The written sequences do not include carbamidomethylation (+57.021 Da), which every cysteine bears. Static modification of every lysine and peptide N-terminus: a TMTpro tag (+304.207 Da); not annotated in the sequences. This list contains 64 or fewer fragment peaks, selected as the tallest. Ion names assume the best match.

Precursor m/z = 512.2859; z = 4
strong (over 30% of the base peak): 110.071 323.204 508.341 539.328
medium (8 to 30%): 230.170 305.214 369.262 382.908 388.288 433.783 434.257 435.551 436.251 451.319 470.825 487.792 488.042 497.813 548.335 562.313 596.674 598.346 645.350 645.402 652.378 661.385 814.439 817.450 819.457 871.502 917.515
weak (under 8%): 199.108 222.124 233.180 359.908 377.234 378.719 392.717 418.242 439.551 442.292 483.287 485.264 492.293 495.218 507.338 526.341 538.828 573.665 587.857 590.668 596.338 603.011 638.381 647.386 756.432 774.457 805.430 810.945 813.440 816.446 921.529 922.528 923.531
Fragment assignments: 451.32 = y1+; 508.34 = y2+; 645.40 = y3+; 323.20 = y3++; 871.50 = y5+; 436.25 = y5++; 369.26 = b1++; 433.78 = b2++; 497.81 = b3++; 756.43 = y4-H2O+; 378.72 = y4-H2O++; 539.33 = b4-H3PO4++; 587.86 = b5-H3PO4++; 652.38 = b6-H3PO4++; 487.79 = precursor-H3PO4++++; 110.07 = imm H; 305.21 = intact tag; 488.04 = precursor-H3PO4++++ isotope
Putative peptide: KEQT(ph)PEHGK [99%]
Modified residues: phosphorylation on T4; Formula: C68[13C]21H148N17[15N]6O28P; Calculated monoisotopic mass: 2045.1128 Da; Mass error: +0.8 ppm; Cleavages seen: 7 of 8; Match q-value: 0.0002; Protein: Ribosomal L1 domain-containing protein 1 (RSL1D1, O76021); Precursor neutral mass: 2045.114 Da

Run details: The biological material was derived from Homo sapiens. Sample details: strain: HEC-50B; material: cells; time: 12 days culture; extract: phosphopeptides (Fe-NTA enrichment); mixed conditions: wild type and MAPK14 knockout, 2D monolayer and 3D spheroid; fraction: 1. Enzymatic digestion was performed using trypsin. The instrument in this experiment was Orbitrap Exploris 480; ions were fragmented by HCD.